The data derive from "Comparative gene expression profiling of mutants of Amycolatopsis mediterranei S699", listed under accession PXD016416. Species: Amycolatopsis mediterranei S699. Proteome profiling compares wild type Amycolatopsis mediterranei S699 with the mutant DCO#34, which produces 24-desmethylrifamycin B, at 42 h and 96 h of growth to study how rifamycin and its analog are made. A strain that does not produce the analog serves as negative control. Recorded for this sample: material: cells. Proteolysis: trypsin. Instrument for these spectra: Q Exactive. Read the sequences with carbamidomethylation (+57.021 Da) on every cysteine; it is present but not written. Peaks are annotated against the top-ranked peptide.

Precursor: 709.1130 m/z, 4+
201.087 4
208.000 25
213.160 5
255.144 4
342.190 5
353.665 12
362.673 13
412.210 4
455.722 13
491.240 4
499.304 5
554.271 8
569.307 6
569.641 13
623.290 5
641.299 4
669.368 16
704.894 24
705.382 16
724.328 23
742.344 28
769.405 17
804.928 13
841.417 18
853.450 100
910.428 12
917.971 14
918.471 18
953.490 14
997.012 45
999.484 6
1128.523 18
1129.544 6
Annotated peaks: y5 (499.30), y14^2+ (669.37), y15^2+ +A (704.89), y16^2+ +E (769.41), y17^2+ +A (804.93), y18^2+ +P (853.45), y18^3+ (569.31), y19^2+ +E (917.97), y20^2+ +A (953.49), y21^2+ +S (997.01), b4 (342.19), b6 +PD (554.27), b7 +S (641.30), b8 +T (742.34), b9 +V (841.42), b11 +SA (999.48), b12 +E (1128.52), y2-17 (255.14), b7-18 (623.29), b8-18 (724.33), b8-18^2+ (362.67), b9-18^2+ (412.21), b10-18 (910.43), b10-18^2+ (455.72), b11-18^2+ (491.24), AE internal (201.09), y19^2+ isotope (918.47)
Top candidate: RGGAPDSTVSAEPAEAGAGREPATVGGLPR (0.90)
PTMs: none
Formula: C117H193N39O43
Monoisotopic mass: 2832.4114 Da
Error: +4.0 ppm
Matched intensity: 85%
Backbone bonds with an ion: 13 of 29
Taxon: Amycolatopsis mediterranei
Precursor neutral mass: 2832.423 Da